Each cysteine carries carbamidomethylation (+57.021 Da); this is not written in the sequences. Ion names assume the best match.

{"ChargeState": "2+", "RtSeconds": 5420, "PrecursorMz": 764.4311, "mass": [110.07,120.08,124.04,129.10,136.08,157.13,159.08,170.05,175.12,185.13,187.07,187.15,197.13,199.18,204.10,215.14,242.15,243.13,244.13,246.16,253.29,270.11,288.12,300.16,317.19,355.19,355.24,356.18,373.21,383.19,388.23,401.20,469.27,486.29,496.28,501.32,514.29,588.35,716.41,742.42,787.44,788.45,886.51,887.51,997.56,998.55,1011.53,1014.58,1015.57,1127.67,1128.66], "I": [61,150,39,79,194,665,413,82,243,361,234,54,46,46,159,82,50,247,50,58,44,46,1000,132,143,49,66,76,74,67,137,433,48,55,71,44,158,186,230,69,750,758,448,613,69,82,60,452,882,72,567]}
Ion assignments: 157.13 -> internal-LA-CO, 159.08 -> b2, 175.12 -> y1, 185.13 -> internal-LA, 187.07 -> internal-GE, 215.14 -> internal-EL-CO, 242.15 -> internal-LQ, 243.13 -> internal-EL, 246.16 -> y2, 270.11 -> b3-H2O, 288.12 -> b3, 300.16 -> internal-GEL, 317.19 -> y3, 355.24 -> internal-LLQ, 383.19 -> b4-H2O, 388.23 -> y4, 401.20 -> b4, 486.29 -> a5, 496.28 -> b5-H2O, 501.32 -> y5, 514.29 -> b5, 588.35 -> y6, 716.41 -> y7, 787.44 -> y8, 788.45 -> y8 M+1, 886.51 -> y9, 997.56 -> y10-NH3, 1014.58 -> y10, 1127.67 -> y11
Sequences that fit:
- TGELLQVAQSLAAAR [very strong]
Chemical formula: C65H114N20O22
Explained intensity: 69%
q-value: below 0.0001
Residues whose order the peaks leave open: T1-G2

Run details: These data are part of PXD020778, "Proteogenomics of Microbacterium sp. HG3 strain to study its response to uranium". Sample species: Microbacterium sp. Experimental condition: strain: HG3. The sample was digested using trypsin. Instrument: Q Exactive HF.